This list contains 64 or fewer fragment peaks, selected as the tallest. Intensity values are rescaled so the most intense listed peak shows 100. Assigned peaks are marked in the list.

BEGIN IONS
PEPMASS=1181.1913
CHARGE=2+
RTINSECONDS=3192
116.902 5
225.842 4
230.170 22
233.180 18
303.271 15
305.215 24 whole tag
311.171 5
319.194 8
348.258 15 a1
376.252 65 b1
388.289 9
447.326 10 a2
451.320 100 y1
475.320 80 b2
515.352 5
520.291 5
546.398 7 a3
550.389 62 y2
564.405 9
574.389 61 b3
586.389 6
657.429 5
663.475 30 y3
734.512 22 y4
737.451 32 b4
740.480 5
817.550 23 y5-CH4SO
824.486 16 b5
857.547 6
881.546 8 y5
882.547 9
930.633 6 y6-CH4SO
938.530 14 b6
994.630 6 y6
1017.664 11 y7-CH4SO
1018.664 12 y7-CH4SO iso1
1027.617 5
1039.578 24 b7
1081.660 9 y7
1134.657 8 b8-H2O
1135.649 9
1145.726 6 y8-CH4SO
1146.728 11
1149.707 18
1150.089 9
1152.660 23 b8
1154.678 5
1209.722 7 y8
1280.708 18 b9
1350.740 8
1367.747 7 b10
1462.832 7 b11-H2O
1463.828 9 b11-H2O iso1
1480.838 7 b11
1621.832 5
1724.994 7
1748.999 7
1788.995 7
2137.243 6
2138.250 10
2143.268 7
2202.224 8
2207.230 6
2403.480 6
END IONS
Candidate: (+304.21)-AVVYSNTIQSIM(+15.99)AIVK(+304.21) (99%)
Modifications: a TMTpro tag on the N-terminus, oxidation on M12 and a TMTpro tag on K16; Chemical formula: C94[13C]14H183N21[15N]4O30S; Calculated monoisotopic mass: 2360.3634 Da; Precursor error: +1.9 ppm; Intensity explained: 73%; Bonds covered: 15 of 15; Protein's organism: Homo sapiens

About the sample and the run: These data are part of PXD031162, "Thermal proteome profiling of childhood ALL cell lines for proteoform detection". Sample origin: Homo sapiens. Sample details: material: cells; health: childhood B cell precursor acute lymphoblastic leukemia; extract: soluble protein after heat treatment; fraction: 57. The peptides come from proteins digested with trypsin. Acquisition: HCD on Q Exactive HF.